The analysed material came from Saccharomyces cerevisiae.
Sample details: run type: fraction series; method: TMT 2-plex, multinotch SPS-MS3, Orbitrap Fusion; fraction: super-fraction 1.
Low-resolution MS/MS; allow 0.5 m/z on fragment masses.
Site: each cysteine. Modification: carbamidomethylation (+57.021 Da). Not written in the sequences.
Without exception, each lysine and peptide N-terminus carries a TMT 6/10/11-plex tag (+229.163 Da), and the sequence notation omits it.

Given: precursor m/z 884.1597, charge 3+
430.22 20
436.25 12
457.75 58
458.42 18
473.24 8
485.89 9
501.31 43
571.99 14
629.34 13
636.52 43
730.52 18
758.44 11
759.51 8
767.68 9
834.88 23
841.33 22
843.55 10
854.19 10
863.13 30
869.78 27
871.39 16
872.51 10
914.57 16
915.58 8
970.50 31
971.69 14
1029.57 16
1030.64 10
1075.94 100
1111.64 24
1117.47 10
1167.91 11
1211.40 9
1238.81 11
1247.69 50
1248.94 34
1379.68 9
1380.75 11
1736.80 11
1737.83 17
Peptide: SLAPCLVFFDEIDAITPKR
Estimated confidence: very strong
PTMs: only the fixed ones | Chemical formula: C116[13C]8H198N26[15N]2O33S | Mass error: -1.3 ppm | Matched intensity: 68% | Cleavages seen: 15 of 18 | Source protein: Ribosome biogenesis ATPase RIX7 (RIX7, Q07844) | Protein's organism: Saccharomyces cerevisiae | Observed mass: 2649.457 Da
Peak identities: y3 = 629.34 | y4 = 730.52 | y5 = 843.55 | y6 = 914.57 | y6²⁺ = 457.75 | y7 = 1029.57 | y8²⁺ = 571.99 | y9²⁺ = 636.52 | y11²⁺ = 767.68 | y12²⁺ = 841.33 | y16²⁺ = 1075.94 | y18²⁺ = 1167.91 | b2 = 430.22 | b3 = 501.31 | b5 = 758.44 | b6 = 871.39 | b6²⁺ = 436.25 | b7 = 970.50 | b7²⁺ = 485.89 | b8 = 1117.47 | b10 = 1379.68 | b13 = 1736.80 | b18²⁺ = 1238.81 | a3 = 473.24 | b6 isotope = 872.51 | y6 isotope = 915.58 | b7 isotope = 971.69 | y7 isotope = 1030.64